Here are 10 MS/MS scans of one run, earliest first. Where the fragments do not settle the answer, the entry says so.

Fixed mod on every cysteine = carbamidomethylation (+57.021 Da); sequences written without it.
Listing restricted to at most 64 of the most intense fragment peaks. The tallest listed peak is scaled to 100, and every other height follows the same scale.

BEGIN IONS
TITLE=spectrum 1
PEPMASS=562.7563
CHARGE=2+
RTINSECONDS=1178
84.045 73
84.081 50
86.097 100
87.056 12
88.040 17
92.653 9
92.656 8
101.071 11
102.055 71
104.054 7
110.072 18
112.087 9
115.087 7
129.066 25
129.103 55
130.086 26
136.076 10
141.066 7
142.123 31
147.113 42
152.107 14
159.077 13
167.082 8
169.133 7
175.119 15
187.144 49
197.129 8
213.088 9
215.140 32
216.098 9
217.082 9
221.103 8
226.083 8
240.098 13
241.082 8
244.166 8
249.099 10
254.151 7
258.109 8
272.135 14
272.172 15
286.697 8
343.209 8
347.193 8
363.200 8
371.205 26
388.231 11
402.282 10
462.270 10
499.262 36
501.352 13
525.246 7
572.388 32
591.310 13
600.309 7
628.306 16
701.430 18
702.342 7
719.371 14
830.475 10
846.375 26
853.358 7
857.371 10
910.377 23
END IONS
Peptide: LTGGGGGMM[+15.9949]AEK
Match confidence: 40%
Not ruled out: LTGGGGGM[+15.9949]MAEK (20%)
Too few site-determining ions to place the modification firmly.
Annotation (top candidate): y1 +K 147.113 | y3 +AE 347.193 | y9 853.358 | y10 +G 910.377 | b2 +LT 215.140 | y1-H2O 129.103 | y1-NH3 130.086 | y10-CH4SO 846.375 | b2-H2O 197.129 | b3-H2O 254.151 | a2 187.144 | a3 244.166 | int. TGG 216.098 | imm(E-H2O) 84.045 | imm(K-NH3) 84.081 | imm(L/I) 86.097 | imm(E) 102.055 | imm(M) 104.054

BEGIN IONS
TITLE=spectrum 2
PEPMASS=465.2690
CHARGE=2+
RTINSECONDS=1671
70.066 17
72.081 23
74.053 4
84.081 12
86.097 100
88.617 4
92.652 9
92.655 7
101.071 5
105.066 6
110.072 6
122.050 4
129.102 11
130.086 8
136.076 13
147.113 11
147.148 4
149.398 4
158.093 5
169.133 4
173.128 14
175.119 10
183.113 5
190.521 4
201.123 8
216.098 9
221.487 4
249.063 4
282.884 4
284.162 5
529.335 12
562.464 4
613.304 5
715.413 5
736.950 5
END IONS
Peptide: no peptide assigned

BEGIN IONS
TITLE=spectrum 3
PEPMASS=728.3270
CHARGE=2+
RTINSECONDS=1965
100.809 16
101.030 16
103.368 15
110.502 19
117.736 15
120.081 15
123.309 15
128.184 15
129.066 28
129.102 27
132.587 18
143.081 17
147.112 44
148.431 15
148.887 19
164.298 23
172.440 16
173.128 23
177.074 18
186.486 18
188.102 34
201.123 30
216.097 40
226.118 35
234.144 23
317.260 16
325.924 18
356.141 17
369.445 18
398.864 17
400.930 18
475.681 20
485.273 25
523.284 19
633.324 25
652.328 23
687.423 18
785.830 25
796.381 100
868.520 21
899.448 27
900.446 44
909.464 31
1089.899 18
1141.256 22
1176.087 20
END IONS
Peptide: unidentified

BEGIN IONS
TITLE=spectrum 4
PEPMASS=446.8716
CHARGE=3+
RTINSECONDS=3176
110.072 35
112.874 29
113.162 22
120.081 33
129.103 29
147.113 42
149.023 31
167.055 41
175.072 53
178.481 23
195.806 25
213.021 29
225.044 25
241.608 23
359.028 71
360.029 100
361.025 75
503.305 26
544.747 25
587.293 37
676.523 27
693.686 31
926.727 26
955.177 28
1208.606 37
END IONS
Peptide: unknown

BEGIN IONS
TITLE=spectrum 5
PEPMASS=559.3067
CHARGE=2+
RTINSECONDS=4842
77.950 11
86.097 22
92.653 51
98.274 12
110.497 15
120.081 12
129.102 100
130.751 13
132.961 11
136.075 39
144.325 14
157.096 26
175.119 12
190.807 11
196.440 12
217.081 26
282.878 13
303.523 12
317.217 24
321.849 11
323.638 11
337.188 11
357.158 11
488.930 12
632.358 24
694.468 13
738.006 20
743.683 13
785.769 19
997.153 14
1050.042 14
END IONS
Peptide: no confident match

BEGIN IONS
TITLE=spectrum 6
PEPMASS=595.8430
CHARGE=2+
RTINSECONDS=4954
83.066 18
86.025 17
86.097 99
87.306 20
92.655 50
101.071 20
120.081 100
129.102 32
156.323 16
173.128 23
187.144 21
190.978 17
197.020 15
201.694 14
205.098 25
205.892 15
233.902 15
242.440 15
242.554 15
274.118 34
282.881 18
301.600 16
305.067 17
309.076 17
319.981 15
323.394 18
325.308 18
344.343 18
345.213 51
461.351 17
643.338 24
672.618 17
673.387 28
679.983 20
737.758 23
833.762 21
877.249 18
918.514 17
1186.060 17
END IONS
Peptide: FGSLLSIQPTK
Match confidence: 65%
Annotation: y3 +PTK 345.213 | y6 +SIQ 673.387 | b2 +FG 205.098 | y1-H2O 129.102 | b3-H2O 274.118 | imm(L/I) 86.097 | imm(Q) 101.071 | imm(F) 120.081

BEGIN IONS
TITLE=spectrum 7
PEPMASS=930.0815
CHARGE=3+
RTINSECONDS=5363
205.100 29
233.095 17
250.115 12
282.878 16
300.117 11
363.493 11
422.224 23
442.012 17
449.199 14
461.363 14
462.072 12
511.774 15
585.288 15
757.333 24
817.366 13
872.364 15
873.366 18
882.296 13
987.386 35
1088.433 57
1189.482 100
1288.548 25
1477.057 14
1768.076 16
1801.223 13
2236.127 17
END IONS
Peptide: not identified

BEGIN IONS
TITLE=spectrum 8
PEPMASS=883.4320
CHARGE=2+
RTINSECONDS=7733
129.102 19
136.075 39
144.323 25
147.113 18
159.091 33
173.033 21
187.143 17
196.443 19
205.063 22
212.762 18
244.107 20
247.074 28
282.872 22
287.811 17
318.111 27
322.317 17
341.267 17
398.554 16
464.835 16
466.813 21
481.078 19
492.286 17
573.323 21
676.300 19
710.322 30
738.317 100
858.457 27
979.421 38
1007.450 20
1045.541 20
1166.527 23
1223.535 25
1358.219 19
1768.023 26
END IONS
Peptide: WGEDHIPGSPFQVTVP
Match confidence: 80%
Annotation: b2 +WG 244.107 | b6 738.317 | b9 +PGS 979.421 | b11 +PF 1223.535 | b12²⁺ +Q 676.300 | a6 710.322 | imm(W) 159.091

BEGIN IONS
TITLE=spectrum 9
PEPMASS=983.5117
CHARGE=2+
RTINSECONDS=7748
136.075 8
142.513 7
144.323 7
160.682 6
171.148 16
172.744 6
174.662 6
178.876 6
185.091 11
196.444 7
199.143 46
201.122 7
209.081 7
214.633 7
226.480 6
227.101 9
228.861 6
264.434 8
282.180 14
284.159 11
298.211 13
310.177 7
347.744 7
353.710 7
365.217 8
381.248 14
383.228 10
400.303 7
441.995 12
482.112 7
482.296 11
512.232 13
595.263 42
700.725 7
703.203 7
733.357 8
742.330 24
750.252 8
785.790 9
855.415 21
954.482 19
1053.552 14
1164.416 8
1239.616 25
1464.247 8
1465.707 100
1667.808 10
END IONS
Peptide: unassigned

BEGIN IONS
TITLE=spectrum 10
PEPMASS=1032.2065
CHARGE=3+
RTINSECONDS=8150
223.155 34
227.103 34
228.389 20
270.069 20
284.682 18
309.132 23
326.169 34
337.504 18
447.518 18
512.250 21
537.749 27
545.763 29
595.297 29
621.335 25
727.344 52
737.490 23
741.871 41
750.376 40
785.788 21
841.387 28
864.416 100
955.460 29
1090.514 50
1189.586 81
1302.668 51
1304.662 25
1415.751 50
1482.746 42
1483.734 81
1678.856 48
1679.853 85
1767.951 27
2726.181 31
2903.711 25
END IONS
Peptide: unidentified

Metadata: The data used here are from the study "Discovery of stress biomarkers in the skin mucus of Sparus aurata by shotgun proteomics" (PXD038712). The sample was sourced from Sparus aurata. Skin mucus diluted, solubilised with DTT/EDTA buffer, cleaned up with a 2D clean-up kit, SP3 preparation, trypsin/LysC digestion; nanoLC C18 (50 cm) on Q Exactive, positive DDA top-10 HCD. Conditions of this sample: material: skin mucus; treatment: hypoxia. Proteolysis: trypsin. Data were collected on Q Exactive.